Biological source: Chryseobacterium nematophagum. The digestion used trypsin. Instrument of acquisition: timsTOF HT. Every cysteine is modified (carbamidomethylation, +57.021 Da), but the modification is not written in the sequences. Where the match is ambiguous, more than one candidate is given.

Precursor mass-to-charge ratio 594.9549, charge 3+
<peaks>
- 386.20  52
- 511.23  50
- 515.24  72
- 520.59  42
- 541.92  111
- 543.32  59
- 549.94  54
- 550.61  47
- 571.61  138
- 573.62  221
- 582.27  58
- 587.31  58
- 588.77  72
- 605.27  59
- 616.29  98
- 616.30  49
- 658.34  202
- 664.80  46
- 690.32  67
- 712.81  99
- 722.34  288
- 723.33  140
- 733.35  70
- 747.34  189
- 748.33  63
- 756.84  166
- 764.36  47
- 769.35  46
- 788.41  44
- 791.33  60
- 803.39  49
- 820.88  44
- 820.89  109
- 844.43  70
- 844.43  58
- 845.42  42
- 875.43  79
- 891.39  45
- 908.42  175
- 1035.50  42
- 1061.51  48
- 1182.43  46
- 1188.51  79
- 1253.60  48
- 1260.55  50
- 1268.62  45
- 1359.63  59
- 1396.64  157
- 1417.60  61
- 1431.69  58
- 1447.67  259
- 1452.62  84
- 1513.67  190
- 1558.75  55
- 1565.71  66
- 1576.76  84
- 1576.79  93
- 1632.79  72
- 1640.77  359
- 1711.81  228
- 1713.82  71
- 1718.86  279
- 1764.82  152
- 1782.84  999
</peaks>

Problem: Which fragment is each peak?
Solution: 722.34 y6 | 908.42 y7 +W | 1268.62 y10 +TMK | 756.84 y12^2 +DE | 1640.77 y13 +K | 820.89 y13^2 | 1711.81 y14 +A | 386.20 b4 | 515.24 b5 +E | 616.29 b6 +T | 747.34 b7 +M | 875.43 b8 +K | 1061.51 b9 +W | 588.77 b10^2 +D | 1452.62 b12 +M[Oxidation]E | 1565.71 b13 +L | 543.32 y5-64 | 658.34 y6-64 | 844.43 y7-64 | 891.39 y7-17 | 690.32 y11-18^2 | 748.33 y12-17^2 | 1576.76 y13-64 | 573.62 p-64^3 | 1782.84 p

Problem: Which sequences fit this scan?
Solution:
1) AAKDETMKWDM[Oxidation]ELAK (0.99)

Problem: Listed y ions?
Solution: y6, y7, y10, y12, y13 and y14.